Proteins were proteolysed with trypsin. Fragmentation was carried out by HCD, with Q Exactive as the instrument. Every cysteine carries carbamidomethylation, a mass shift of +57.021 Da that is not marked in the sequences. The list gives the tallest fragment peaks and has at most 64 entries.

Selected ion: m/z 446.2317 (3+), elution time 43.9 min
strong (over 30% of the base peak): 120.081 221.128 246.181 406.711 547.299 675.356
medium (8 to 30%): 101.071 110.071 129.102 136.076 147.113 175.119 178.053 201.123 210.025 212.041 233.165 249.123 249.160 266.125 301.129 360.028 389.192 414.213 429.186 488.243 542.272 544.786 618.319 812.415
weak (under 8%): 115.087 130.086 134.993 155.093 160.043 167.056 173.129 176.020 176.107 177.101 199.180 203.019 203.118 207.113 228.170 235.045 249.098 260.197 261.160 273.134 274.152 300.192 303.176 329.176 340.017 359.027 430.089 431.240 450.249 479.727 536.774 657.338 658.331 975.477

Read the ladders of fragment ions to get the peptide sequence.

The precursor has m/z 446.2317 and charge 3+, which gives a neutral mass of 1335.673 Da.

The y ladder begins at 19.018 (water plus a proton) and is read from the C-terminus:
y1 175.119: +156.101 = R
y2 303.176: +128.057 = Q
y3 450.249: +147.073 = F
y4 547.299: +97.050 = P
y5 675.356: +128.057 = Q
y6 812.415: +137.059 = H
y7 975.477: +163.062 = Y
Delta (MH+ - last y): 361.20 = an unresolved gap

These steps get as far as {361.20}YHQPFQR, leaving the gaps open.

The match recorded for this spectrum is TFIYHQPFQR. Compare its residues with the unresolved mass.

TFI weighs 361.200, for the gap of 361.20.
Peptide mass: 1335.672 Da (calculated).

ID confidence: 0.99
Fragment ions:
175.12 y1+
303.18 y2+
450.25 y3+
547.30 y4+
274.15 y4++
675.36 y5+
812.42 y6+
406.71 y6++
975.48 y7+
488.24 y7++
544.79 y8++
618.32 y9++
249.12 b2+
658.33 y5-NH3+
479.73 y7-NH3++
221.13 a2+
233.17 internal-FI-CO
261.16 internal-FI
266.13 internal-HQ
273.13 internal-YH-CO
301.13 internal-YH
414.21 internal-IYH
429.19 internal-YHQ
542.27 internal-IYHQ
101.07 imm Q
110.07 imm H
120.08 imm F
136.08 imm Y